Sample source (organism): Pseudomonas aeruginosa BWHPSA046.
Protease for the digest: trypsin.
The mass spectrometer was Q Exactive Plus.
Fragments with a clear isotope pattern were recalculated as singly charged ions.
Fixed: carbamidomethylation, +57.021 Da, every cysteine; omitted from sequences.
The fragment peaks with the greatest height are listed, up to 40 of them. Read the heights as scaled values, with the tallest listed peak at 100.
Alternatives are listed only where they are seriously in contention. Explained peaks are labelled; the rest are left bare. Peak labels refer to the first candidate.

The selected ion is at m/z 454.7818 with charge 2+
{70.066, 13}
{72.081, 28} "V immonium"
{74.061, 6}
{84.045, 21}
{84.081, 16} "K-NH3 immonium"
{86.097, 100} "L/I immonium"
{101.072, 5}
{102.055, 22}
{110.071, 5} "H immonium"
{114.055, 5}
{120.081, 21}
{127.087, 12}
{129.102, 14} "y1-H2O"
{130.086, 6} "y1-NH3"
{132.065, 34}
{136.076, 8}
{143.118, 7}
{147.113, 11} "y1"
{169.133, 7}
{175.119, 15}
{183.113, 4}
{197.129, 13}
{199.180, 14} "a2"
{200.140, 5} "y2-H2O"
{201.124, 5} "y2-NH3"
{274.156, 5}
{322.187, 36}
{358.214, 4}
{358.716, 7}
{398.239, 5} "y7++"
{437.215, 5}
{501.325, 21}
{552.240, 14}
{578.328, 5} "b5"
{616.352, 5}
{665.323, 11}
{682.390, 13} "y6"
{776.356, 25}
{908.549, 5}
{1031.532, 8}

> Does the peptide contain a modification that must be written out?
Modifications to report: none.

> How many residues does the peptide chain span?
The peptide is 8 residues long.

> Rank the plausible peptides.
LLDHVLAK
Confidence: 0.99

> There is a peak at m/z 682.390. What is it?
The peak at m/z 682.390 is the ion y6, which here means the last 6 residues (DHVLAK), charge 1+.

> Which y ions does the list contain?
y1, y6 and y7.

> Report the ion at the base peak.
m/z 86.097 is due to L/I immonium, that is, the immonium ion of leucine or isoleucine.